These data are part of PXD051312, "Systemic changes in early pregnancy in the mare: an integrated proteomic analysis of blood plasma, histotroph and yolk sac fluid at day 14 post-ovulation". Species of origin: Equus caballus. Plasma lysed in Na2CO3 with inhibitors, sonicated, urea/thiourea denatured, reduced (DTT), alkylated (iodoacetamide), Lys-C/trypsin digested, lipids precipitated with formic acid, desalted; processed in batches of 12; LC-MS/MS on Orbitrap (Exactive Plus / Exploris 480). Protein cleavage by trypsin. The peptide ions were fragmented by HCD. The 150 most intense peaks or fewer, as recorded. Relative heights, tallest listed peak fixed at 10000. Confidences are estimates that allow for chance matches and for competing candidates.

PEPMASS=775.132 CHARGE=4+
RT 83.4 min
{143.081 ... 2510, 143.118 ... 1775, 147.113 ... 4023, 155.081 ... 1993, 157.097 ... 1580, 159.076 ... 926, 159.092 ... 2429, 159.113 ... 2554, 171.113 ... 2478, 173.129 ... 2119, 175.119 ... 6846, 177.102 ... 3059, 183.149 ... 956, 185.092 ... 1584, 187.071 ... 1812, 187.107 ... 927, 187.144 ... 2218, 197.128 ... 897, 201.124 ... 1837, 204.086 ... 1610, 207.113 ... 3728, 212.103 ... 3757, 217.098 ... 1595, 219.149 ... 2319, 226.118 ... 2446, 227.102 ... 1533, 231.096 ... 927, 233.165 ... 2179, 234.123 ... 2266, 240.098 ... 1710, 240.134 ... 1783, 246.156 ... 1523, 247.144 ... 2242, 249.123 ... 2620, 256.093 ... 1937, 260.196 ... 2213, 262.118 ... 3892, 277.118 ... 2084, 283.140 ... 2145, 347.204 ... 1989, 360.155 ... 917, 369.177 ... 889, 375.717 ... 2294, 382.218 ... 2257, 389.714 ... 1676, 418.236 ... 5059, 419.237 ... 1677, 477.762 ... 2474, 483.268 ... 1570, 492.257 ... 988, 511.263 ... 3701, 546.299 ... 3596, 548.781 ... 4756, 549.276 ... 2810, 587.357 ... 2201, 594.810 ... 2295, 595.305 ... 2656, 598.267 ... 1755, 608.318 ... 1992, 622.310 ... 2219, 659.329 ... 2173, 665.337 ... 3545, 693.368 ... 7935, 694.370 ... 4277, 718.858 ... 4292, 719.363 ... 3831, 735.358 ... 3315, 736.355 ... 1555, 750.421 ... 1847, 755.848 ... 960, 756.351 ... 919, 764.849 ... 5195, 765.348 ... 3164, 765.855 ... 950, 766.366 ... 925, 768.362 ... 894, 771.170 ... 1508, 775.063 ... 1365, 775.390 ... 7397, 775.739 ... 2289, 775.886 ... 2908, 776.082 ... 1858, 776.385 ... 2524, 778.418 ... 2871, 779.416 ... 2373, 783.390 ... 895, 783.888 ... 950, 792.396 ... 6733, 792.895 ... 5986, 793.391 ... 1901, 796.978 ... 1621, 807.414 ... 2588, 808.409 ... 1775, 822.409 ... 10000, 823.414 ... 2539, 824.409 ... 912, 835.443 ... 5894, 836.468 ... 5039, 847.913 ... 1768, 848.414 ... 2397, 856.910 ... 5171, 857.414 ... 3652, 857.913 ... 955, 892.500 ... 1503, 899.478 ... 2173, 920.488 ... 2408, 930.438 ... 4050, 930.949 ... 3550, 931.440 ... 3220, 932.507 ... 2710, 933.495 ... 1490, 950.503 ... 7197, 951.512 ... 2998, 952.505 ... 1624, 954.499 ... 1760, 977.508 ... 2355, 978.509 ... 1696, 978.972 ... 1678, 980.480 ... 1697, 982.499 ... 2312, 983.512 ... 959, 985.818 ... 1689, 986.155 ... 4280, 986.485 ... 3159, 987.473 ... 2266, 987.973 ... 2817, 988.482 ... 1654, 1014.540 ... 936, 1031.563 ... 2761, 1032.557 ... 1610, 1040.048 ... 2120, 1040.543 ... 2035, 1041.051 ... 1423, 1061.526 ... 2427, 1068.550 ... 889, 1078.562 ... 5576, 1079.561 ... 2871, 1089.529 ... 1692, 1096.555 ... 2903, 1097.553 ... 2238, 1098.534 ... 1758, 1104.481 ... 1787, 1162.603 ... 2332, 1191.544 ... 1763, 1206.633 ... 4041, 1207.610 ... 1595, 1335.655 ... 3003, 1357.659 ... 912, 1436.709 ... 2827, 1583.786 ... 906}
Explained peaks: y1 (175.119) | y2 (246.156) | y3 (347.204) | y4 (418.236) | y5 (546.299) | y6 (693.368) | y7 (822.409) | y8 (950.503) | y9 (1078.562) | y10 (1206.633) | y11 (1335.655) | y12 (1436.709) | y12 2+ (718.858) | y13 (1583.786) | y13 2+ (792.396) | y14 2+ (856.910) | y15 2+ (930.438) | y16 2+ (987.473) | y18 2+ (1089.529) | y20 3+ (783.390) | y25 3+ (985.818) | b2 (143.081) | b3 (240.134) | b8 (807.414) | b9 (920.488) | b10 (977.508) | y8-H2O (932.507) | y9-NH3 (1061.526) | y10-H2O 2+ (594.810) | y10-NH3 2+ (595.305) | y11-H2O 2+ (659.329) | y13-NH3 2+ (783.888) | y14-H2O 2+ (847.913) | y14-NH3 2+ (848.414) | a8 (779.416) | a9 (892.500) | int(GL-CO) (143.118) | int(PG) (155.081) | int(GL) (171.113) | int(PQ) (226.118) | int(EP) (227.102) | int(TE) (231.096) | int(FN-CO) (234.123) | int(FT) (249.123) | int(FN) (262.118) | int(FE) (277.118) | int(PQR) (382.218) | int(PQRE) (511.263) | int(PQREP) (608.318) | int(PQREPG) (665.337) | y4 isotope (419.237) | y6 isotope (694.370) | y12 2+ isotope (719.363) | y13 2+ isotope (792.895) | y13 2+ 2nd isotope (793.391) | y7 isotope (823.414) | y14 2+ isotope (857.414) | y14 2+ 2nd isotope (857.913) | y8 isotope (951.512) | b10 isotope (978.509) | y25 3+ isotope (986.155) | y25 3+ 2nd isotope (986.485) | y16 2+ isotope (987.973) | y16 2+ 2nd isotope (988.482) | y9 isotope (1079.561)
Best hit: AAPQREPGLGFNFEFTEQQKEFQATAR
Confidence: 99%
Competing matches: nothing close
PTMs: none; Monoisotopic mass: 3096.5053 Da; Backbone bonds with an ion: 22 of 26; From protein: Medium-chain specific acyl-CoA dehydrogenase, mitochondrial (ACADM, A0A3Q2H5D7); Location: 32-58; Species: Equus caballus; Measured neutral mass: 3096.499 Da; Order not shown by the fragments: Q4-P7